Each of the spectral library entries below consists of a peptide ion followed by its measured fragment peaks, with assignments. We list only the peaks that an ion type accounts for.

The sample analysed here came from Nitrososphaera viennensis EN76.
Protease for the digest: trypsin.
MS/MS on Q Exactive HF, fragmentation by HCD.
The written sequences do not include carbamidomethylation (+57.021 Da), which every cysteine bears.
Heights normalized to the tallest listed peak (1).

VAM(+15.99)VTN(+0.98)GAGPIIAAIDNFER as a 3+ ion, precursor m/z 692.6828
{935.455, 1.00} [y(8)] {864.418, 0.87} [y(7)] {793.381, 0.63} [y(6)] {680.298, 0.54} [y(5)] {818.369, 0.45} [b(9)] {1048.539, 0.43} [y(9)] {1028.505, 0.36} [b(11)] {565.271, 0.34} [y(4)] {183.148, 0.25} [internal PI-CO] {318.147, 0.22} [b(3)]
{175.118, 0.19} [y(1)] {120.080, 0.15} [imm. F] {800.359, 0.13} [b(9)-H2O] {417.216, 0.12} [b(4)] {1010.496, 0.10} [b(11)-H2O] {761.346, 0.10} [b(8)] {157.133, 0.10} [internal IA-CO] {185.128, 0.10} [internal IA] {211.143, 0.09} [internal PI] {518.262, 0.08} [b(5)]
{500.251, 0.07} [b(5)-H2O] {1161.619, 0.06} [y(10)] {155.081, 0.06} [internal GP] {690.310, 0.06} [b(7)] {1000.509, 0.06} [a(11)] {171.112, 0.05} [b(2)] {256.165, 0.04} [internal IAA] {451.227, 0.04} [y(3)] {964.510, 0.04} [b(11)-CH4SO] {389.220, 0.04} [a(4)]
{663.272, 0.04} [y(5)-NH3] {304.161, 0.04} [y(2)] {743.335, 0.04} [b(8)-H2O] {915.419, 0.03} [b(10)] {397.195, 0.03} [y(6)++] {548.245, 0.03} [y(4)-NH3] {143.118, 0.03} [a(2)] {1315.698, 0.03} [y(12)] {219.080, 0.03} [internal AM(+15.99)]
Est. probability: 95%

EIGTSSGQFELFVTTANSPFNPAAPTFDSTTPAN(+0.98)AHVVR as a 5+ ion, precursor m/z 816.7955
{864.466, 1.00} [y(8)] {120.080, 0.90} [imm. F] {807.898, 0.55} [y(15)++ isotope] {807.397, 0.50} [y(15)++] {432.736, 0.42} [y(8)++] {927.461, 0.36} [y(18)++ isotope] {581.349, 0.34} [y(5)] {1149.539, 0.29} [b(11)] {696.377, 0.28} [y(6)] {926.959, 0.28} [y(18)++]
{538.600, 0.25} [y(15)+++] {461.201, 0.24} [internal PTFD] {215.138, 0.23} [a(2)] {965.514, 0.23} [y(9)] {359.170, 0.22} [internal PFN] {843.417, 0.22} [y(16)++ isotope] {1036.456, 0.21} [b(10)] {169.097, 0.17} [internal PA] {1106.540, 0.15} [y(21)++ isotope] {842.916, 0.15} [y(16)++]
{1153.591, 0.14} [y(11)] {1296.607, 0.14} [b(12)] {383.191, 0.13} [b(4)-H2O] {240.133, 0.13} [internal PAA] {1614.788, 0.13} [y(15) isotope] {767.416, 0.12} [y(7)] {1268.616, 0.12} [y(12)] {1132.528, 0.11} [b(11)-H2O isotope] {175.118, 0.10} [y(1)] {1066.560, 0.10} [y(10)]
{1613.782, 0.10} [y(15)] {907.413, 0.10} [b(9)] {1018.443, 0.10} [b(10)-H2O] {171.112, 0.10} [internal IG] {199.107, 0.09} [internal PT] {760.344, 0.09} [b(8)] {185.091, 0.09} [internal SP] {483.260, 0.09} [y(9)++] {510.312, 0.09} [y(4)] {141.102, 0.09} [internal PA-CO]
{243.133, 0.09} [b(2)] {1131.527, 0.09} [b(11)-H2O] {1106.038, 0.09} [y(21)++] {889.402, 0.08} [b(9)-H2O] {598.299, 0.07} [internal PFNPAA] {217.133, 0.07} [internal PF-CO] {245.127, 0.06} [internal PF] {274.186, 0.06} [y(2)] {446.202, 0.06} [internal NSPF] {470.223, 0.06} [b(5)-H2O]
{1278.595, 0.06} [b(12)-H2O] {291.178, 0.06} [y(5)++]
Est. probability: 99%